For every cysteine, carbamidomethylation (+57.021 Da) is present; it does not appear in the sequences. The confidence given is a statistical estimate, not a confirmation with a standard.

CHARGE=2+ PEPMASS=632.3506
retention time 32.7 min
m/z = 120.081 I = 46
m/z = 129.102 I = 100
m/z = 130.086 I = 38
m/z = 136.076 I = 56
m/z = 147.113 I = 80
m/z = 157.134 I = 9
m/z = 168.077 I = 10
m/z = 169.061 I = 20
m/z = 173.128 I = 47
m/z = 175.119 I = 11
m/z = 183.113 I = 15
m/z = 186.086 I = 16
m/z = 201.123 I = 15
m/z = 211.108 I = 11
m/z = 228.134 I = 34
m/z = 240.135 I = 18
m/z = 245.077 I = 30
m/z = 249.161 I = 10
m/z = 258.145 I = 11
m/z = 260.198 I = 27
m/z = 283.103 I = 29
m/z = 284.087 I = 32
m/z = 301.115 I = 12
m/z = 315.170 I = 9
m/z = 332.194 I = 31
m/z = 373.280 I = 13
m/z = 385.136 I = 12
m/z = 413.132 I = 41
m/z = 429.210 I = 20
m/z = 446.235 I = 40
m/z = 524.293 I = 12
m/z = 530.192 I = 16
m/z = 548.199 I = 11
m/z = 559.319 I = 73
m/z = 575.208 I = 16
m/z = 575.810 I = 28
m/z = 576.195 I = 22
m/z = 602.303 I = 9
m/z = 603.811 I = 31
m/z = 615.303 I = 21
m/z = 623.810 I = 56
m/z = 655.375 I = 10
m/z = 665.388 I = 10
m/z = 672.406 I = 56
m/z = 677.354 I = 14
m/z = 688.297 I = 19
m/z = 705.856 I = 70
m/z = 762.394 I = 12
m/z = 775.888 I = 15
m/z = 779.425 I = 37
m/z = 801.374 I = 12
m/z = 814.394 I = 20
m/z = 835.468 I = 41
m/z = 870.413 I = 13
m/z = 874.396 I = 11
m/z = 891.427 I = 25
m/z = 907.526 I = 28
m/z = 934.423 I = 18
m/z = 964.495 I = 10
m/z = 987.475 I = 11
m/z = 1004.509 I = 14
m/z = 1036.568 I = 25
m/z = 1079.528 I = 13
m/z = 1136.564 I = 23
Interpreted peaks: y1-H2O (129.10), y1-NH3 (130.09), Imm-Y (136.08), y1 (147.11), b2-NH3 (211.11), b2 (228.13), y2 (260.20), y3 (373.28), y9++ (575.81), y5 (665.39), y6-NH3 (762.39), y6 (779.43), b7-NH3 (874.40), b7 (891.43), y7 (907.53), b8-NH3 (987.48), b8 (1004.51), y8 (1036.57)
Suggested sequence: LNEKNYELLK 99%
Mods: none; Precursor error: -0.3 ppm; Matched intensity: 34%; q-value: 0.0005; Order not fixed by the main ion series: Y6-E7

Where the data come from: Enzyme used for proteolysis: trypsin. The spectra were recorded on Q Exactive HF.